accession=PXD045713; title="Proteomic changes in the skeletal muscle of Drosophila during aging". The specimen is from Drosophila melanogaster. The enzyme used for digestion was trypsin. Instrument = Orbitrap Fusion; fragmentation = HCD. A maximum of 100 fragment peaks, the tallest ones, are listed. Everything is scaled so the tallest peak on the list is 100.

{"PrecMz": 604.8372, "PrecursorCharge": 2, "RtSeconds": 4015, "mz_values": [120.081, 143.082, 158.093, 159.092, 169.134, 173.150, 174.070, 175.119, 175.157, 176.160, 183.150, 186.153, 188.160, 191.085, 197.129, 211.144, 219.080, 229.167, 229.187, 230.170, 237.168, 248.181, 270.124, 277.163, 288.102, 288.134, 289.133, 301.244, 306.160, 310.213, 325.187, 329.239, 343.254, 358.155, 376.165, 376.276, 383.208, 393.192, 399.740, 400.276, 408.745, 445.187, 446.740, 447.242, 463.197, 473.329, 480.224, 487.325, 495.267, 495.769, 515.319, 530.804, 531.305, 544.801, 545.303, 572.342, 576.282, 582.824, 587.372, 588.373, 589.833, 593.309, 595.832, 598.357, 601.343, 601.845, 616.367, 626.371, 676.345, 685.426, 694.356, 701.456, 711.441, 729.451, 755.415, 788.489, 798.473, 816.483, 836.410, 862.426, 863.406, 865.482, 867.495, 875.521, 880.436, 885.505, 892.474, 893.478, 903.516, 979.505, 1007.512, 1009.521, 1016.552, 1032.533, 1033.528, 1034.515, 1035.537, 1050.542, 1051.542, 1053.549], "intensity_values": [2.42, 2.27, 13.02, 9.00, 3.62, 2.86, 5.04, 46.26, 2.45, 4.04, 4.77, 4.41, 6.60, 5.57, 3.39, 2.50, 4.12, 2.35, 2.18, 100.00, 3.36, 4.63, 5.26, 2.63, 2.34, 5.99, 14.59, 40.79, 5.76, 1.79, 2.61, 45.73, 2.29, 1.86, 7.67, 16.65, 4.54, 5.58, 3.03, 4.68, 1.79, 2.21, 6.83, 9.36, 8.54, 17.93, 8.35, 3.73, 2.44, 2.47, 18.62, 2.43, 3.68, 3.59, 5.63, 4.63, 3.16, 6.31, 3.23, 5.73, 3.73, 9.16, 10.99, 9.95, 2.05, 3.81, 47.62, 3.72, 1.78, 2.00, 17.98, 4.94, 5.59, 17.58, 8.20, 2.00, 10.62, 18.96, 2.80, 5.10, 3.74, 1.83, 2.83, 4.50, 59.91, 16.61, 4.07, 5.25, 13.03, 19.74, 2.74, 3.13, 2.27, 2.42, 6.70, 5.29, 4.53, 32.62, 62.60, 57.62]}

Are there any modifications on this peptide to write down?
Yes. Reportable: a TMT 6/10/11-plex tag on the N-terminus.

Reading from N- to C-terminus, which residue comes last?
Arginine, R.

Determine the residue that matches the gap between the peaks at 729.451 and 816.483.
Here the gap is 87.032, a match for serine (S) with its residue mass of 87.032.

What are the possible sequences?
* [TMT6plex]-VWTISSMR [almost certain]

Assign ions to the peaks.
158.09 y1-NH3 | 159.09 imm(W) | 175.12 y1 | 191.09 SM-CO internal | 219.08 SM internal | 230.17 whole tag | 270.12 WT-H2O internal | 288.13 WT internal | 289.13 y2-NH3 | 301.24 a1 | 306.16 y2 | 329.24 b1 | 376.17 y3-NH3 | 393.19 y3 | 463.20 y4-NH3 | 480.22 y4 | 487.33 a2 | 515.32 b2 | 576.28 y5-NH3 | 588.37 a3 | 593.31 y5 | 595.83 parent-H2O²⁺ | 598.36 b3-H2O | 616.37 b3 | 676.35 y6-H2O | 694.36 y6 | 701.46 a4 | 711.44 b4-H2O | 729.45 b4 | 788.49 a5 | 798.47 b5-H2O | 816.48 b5 | 862.43 y7-H2O | 863.41 y7-NH3 | 875.52 a6 | 880.44 y7 | 885.51 b6-H2O | 903.52 b6 | 1016.55 b7-H2O

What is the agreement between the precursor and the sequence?
The m/z should be 604.8366 in theory, so the error is +1.0 ppm.

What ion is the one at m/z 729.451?
That peak, m/z 729.451, is b4: the first 4 residues (VWTI), charge 1+.